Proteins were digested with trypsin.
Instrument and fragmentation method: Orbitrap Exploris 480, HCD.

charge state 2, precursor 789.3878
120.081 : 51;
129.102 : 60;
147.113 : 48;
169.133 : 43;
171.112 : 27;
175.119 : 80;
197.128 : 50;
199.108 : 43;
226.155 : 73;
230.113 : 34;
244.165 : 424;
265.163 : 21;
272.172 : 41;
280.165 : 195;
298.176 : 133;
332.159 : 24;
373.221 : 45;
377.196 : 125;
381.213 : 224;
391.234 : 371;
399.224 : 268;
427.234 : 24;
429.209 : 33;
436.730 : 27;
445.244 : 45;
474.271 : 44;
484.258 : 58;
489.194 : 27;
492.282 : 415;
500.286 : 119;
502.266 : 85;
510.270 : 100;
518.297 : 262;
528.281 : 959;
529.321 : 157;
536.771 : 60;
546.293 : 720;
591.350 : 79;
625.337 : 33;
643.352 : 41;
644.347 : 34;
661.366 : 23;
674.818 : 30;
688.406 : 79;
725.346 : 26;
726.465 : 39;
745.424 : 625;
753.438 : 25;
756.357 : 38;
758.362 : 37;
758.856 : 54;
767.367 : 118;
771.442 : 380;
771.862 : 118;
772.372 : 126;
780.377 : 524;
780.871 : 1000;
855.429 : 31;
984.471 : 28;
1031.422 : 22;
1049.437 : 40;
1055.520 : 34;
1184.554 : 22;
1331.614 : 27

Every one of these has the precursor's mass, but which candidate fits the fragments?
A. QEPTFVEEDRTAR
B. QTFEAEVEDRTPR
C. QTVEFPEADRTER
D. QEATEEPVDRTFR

The answer is B. Series b and y, matched ions: 2 for A, 11 for B, 4 for C and 3 for D.

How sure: good
Assignments:
m/z 120.08: imm(F)
m/z 175.12: y1
m/z 230.11: b2
m/z 272.17: y2
m/z 373.22: y3
m/z 436.73: y7++
m/z 489.19: b4-NH3
m/z 529.32: y4
m/z 536.77: y9++
m/z 644.35: y5
m/z 674.82: y11++
m/z 725.35: y12++
m/z 756.36: y6-NH3
m/z 780.38: precursor-H2O++
m/z 780.87: precursor-NH3++
m/z 855.43: y7-NH3
m/z 984.47: y8-NH3
m/z 1031.42: b9-H2O
m/z 1049.44: b9
m/z 1055.52: y9-NH3
m/z 1184.55: y10-NH3
m/z 1331.61: y11-NH3